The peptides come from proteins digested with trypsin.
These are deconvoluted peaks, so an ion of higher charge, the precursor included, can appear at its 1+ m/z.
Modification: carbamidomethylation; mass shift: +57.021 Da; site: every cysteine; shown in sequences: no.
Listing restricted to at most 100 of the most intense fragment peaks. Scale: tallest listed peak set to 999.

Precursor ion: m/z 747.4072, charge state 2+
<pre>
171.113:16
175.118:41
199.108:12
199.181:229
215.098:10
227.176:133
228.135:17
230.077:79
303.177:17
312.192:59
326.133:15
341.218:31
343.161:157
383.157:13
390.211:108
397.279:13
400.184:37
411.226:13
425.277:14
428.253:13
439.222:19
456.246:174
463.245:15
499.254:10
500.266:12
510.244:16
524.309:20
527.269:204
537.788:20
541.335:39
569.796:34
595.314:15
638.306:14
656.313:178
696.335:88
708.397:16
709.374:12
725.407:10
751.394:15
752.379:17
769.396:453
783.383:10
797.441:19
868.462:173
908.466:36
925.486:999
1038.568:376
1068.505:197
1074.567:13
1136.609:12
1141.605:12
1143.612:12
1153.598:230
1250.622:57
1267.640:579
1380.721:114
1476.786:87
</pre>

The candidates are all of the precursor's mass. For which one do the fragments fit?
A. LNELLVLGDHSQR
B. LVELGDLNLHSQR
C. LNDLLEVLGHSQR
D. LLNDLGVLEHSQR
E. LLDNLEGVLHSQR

D
b and y ion matches: 7 for A, 5 for B, 12 for C, 16 for D and 11 for E.

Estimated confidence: 99%
Fragment matches:
171.113  internal-LG
175.118  y1
199.181  a2
227.176  b2
228.135  internal-LN
230.077  internal-ND
303.177  y2
341.218  b3
343.161  internal-LND
390.211  y3
400.184  internal-NDLG
428.253  a4
439.222  b4-NH3
456.246  b4
463.245  y8^2
510.244  y4-NH3
527.269  y4
638.306  y5-H2O
656.313  y5
708.397  b7-NH3
769.396  y6
868.462  y7
908.466  y8-NH3
925.486  y8
1038.568  y9
1153.598  y10
1250.622  y11-NH3
1267.640  y11
1380.721  y12